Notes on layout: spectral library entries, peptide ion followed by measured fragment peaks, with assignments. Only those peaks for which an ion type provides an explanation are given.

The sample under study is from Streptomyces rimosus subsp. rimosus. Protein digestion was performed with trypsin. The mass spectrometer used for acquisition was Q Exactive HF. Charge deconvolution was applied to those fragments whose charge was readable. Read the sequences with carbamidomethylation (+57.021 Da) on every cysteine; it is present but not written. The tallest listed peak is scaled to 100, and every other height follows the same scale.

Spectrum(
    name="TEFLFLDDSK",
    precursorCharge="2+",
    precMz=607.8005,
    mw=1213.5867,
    productMz=[84.0453, 84.0816, 86.0973, 102.0557, 120.0814, 129.1027, 130.0868, 147.1132, 203.1032, 231.0978, 233.1657, 234.1457, 261.1602, 349.1730, 378.1665, 464.1985, 577.2839, 724.3523, 837.4393, 984.5041],
    relInt=[11, 18, 100, 16, 54, 31, 11, 25, 44, 48, 15, 13, 14, 9, 11, 13, 15, 31, 13, 20],
    label=["imm E-H2O", "imm K-NH3", "imm L/I", "imm E", "imm F", "y1-H2O", "y1-NH3", "y1", "a2", "b2", "int. FL-CO", "y2", "int. FL", "y3", "b3", "y4", "y5", "y6", "y7", "y8"]
)
Match probability: 99%

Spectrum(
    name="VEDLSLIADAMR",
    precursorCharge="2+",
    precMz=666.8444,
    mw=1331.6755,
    productMz=[102.0557, 104.0535, 175.1196, 201.1241, 229.1187, 344.1460, 358.1628, 377.1981, 429.2341, 492.2237, 563.2623, 676.3459, 789.4325, 876.4633, 989.5421, 1104.5756],
    relInt=[36, 30, 60, 100, 60, 77, 12, 47, 11, 15, 51, 70, 49, 97, 38, 65],
    label=["imm E", "imm M", "y1", "a2", "b2", "b3", "int. EDL", "y3", "int. DLSL", "y4", "y5", "y6", "y7", "y8", "y9", "y10"]
)
Match probability: 99%